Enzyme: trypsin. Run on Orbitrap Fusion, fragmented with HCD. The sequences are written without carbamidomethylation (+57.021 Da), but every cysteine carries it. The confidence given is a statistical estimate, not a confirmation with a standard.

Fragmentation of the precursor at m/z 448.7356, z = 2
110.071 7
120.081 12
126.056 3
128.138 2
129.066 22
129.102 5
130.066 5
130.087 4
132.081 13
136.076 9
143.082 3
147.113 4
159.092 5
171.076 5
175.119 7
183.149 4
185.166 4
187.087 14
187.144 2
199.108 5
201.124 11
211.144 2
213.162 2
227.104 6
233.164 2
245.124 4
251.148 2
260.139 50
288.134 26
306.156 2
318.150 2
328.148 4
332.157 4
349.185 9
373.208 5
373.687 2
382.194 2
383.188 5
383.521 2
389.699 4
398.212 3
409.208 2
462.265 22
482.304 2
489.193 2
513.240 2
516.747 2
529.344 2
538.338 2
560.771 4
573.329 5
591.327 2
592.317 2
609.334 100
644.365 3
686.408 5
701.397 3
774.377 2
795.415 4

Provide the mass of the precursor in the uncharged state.
895.457 Da [(m/z − 1.00728) × 2].

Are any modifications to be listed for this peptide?
No reportable modification.

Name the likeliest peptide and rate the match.
TWFLSSR (near certain, 98%)

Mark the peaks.
| m/z | ion |
|---|---|
| 120.081 | imm. F |
| 159.092 | imm. W |
| 175.119 | y1 |
| 201.124 | int. LS |
| 245.124 | y2-NH3 |
| 260.139 | a2 |
| 288.134 | b2 |
| 332.157 | y3-NH3 |
| 349.185 | y3 |
| 389.699 | y6-NH3²⁺ |
| 398.212 | y6²⁺ |
| 462.265 | y4 |
| 591.327 | y5-H2O |
| 609.334 | y5 |
| 795.415 | y6 |

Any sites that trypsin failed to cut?
The peptide contains none.

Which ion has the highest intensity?
m/z 609.334 = y5; the last 5 residues (FLSSR), charge 1+.